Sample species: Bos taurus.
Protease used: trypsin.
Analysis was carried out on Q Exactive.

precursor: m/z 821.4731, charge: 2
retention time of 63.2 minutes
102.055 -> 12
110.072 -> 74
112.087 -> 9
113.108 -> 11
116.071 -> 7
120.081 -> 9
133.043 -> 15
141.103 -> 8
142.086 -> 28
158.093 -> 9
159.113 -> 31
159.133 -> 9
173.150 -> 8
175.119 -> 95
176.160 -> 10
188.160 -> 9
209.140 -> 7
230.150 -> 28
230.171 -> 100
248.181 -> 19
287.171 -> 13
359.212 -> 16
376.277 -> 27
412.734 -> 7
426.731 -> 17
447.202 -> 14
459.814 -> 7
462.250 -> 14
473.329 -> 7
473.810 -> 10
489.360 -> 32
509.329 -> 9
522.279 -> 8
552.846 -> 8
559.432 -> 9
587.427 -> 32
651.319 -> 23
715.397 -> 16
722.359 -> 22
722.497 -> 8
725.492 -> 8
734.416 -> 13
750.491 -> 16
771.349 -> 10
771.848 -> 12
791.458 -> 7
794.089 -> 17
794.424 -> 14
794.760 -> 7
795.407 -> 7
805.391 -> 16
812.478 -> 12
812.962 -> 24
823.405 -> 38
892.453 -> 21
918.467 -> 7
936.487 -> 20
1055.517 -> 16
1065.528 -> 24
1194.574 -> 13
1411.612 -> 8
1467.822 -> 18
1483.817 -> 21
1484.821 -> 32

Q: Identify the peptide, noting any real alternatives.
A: [TMT6plex]-K[TMT6plex]YPVASFTDR
Certainty: 0.99
Next best: -

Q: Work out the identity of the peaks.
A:
175.119 → y1
795.407 → y7
892.453 → y8
1055.517 → y9
587.427 → b1
750.491 → b2
509.329 → b5²⁺
552.846 → b6²⁺
1467.822 → b9
734.416 → b9²⁺
158.093 → y1-NH3
559.432 → a1
722.497 → a2
812.962 → parent-NH3²⁺
112.087 → immonium R-NH3
120.081 → immonium F
230.171 → cleaved tag

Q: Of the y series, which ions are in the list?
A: y1, y7, y8 and y9.